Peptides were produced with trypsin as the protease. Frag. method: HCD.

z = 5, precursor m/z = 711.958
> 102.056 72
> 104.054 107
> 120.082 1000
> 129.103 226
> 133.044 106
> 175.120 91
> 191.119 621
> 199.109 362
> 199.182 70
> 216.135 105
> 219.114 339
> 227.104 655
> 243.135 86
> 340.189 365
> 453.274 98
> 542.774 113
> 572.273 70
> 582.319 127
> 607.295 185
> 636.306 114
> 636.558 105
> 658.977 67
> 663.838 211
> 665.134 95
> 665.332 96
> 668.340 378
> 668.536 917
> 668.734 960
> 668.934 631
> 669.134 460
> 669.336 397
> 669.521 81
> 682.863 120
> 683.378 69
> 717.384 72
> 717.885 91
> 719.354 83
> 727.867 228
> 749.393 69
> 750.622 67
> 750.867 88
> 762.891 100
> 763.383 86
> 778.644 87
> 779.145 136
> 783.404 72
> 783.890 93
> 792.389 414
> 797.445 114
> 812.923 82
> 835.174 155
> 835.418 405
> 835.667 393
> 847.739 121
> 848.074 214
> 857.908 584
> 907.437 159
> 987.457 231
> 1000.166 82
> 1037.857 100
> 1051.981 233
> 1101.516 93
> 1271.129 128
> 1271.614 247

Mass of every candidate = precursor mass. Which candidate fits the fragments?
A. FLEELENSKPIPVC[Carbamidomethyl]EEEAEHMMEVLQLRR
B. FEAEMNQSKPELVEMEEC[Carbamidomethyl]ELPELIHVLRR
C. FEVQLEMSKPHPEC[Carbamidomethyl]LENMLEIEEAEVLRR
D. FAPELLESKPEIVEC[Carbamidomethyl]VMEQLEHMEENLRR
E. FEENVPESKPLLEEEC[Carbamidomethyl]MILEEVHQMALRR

FAPELLESKPEIVEC[Carbamidomethyl]VMEQLEHMEENLRR (D).

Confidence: almost certain
Assignments:
  120.082 imm. F
  668.734 y27^5 2nd isotope
  668.536 y27^5 isotope
  668.934 y27^5 3rd isotope
  191.119 a2
  857.908 y13++
  792.389 y12++
  668.340 y27^5
  340.189 internal PEL
  219.114 b2
  1051.981 y16++
  987.457 y15++
  727.867 y11++
  848.074 y20+++ isotope
  663.838 y10++
  607.295 y9++
  907.437 y14++
  582.319 internal PELLE
  847.739 y20+++
  542.774 y8++
  104.054 imm. M
  133.044 imm. C(cam)
  1037.857 y25+++
  453.274 internal PELL
  1101.516 y17++
  175.120 y1
  719.354 y11-NH3++
  1000.166 y24+++
  102.056 imm. E
  572.273 y13+++